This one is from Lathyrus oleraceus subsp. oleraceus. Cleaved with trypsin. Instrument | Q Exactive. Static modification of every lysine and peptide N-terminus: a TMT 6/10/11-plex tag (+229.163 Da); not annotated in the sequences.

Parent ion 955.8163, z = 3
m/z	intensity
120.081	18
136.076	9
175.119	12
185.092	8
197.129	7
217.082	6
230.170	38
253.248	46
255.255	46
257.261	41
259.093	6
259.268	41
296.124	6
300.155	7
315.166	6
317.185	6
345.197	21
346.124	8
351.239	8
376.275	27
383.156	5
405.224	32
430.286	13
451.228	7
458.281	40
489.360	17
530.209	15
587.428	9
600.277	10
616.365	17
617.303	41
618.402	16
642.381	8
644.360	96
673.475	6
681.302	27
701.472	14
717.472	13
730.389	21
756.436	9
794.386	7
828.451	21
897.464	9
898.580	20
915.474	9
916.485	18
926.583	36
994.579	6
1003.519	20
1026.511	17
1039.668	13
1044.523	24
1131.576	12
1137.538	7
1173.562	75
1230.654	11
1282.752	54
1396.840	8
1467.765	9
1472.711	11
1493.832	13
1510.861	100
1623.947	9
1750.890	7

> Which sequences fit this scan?
DIWPSSEEIADVVQSSVLPDM[+15.9949]FR
Confidence: 0.99

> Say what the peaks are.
{"y1": 175.119, "y5": 681.302, "y6": 794.386, "b1": 345.197, "b2": 458.281, "b3": 644.360, "b5": 828.451, "b6": 915.474, "b7": 1044.523, "b8": 1173.562, "b11": 1472.711, "y3-CH4SO": 405.224, "y5-CH4SO": 617.303, "y6-CH4SO": 730.389, "y8-CH4SO": 916.485, "y9-CH4SO": 1003.519, "y10-CH4SO": 1131.576, "y11-CH4SO": 1230.654, "b6-H2O": 897.464, "b7-H2O": 1026.511, "a2": 430.286, "a3": 616.365, "internal IAD": 300.155, "internal VQS": 315.166, "internal SEE": 346.124, "internal PSSEE": 530.209, "immonium F": 120.081, "intact tag": 230.170}

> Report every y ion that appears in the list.
y1, y5 and y6.

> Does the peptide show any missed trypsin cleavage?
Count: 0.

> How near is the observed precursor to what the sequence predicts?
Theoretical m/z 955.8108; mass error +5.8 ppm.